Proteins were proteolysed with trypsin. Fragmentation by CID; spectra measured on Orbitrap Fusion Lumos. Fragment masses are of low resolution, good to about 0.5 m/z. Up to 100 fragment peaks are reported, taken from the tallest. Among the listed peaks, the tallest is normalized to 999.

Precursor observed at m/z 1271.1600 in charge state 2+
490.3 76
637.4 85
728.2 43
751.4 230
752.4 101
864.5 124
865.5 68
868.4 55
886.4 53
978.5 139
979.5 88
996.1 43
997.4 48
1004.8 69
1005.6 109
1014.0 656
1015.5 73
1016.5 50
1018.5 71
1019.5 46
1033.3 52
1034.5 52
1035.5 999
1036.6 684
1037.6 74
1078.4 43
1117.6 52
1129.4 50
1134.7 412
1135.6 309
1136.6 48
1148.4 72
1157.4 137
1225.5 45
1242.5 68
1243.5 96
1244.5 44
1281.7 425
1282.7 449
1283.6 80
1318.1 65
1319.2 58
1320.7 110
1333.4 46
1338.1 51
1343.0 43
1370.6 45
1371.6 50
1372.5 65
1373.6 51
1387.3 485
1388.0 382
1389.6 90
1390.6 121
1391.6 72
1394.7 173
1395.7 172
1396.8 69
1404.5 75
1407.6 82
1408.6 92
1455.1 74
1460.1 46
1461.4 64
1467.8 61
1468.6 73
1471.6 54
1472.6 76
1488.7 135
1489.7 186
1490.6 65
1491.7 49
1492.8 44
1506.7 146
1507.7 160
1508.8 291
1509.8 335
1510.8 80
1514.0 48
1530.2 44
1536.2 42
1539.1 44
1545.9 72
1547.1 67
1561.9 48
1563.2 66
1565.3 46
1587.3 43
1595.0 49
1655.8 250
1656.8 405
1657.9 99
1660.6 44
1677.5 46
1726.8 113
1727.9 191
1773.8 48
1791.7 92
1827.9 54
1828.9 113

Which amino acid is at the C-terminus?
Lysine, i.e. K.

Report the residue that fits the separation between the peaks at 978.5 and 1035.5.
A residue mass of 57.0, that of glycine (G), matches the observed gap of 57.0.

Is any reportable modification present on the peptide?
Yes, it bears a TMT 6/10/11-plex tag on K21.

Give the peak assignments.
y2 +NK[+229.1629]: 490.3
y3 +F: 637.4
y4 +N: 751.4
y5 +L: 864.5
y6 +N: 978.5
y7 +G: 1035.5
y8 +V: 1134.7
y9 +F: 1281.7
y10 +L: 1394.7
y11 +N: 1508.8
y12 +F: 1655.8
y13 +A: 1726.8
y14 +T: 1827.9
y16^2 +PT: 1014.0
b9: 886.4
b10 +F: 1033.3
b13 +NLF: 1407.6
b14 +V: 1506.7
y7-NH3: 1018.5
y8-NH3: 1117.6
b9-H2O: 868.4
b10-H2O: 1015.5
b11-H2O: 1129.4
b12-H2O: 1242.5
b12-NH3: 1243.5
b13-H2O: 1389.6
b13-NH3: 1390.6
b14-H2O: 1488.7
b14-NH3: 1489.7
b17-NH3: 1773.8
y4 isotope: 752.4
y5 isotope: 865.5
y6 isotope: 979.5
b10-H2O isotope: 1016.5
y7-NH3 isotope: 1019.5
y7 isotope: 1036.6
y8 isotope: 1135.6
b12-NH3 isotope: 1244.5
b13-NH3 isotope: 1391.6
y10 isotope: 1395.7
b14-NH3 isotope: 1490.6
b14 isotope: 1507.7
y11 isotope: 1509.8

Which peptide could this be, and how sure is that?
VEGTEPTTAFNLFVGNLNFNK[+229.1629]
Certainty: 99%

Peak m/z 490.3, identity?
The identity of the m/z 490.3 peak is y2: the last 2 residues (NK), charge 1+.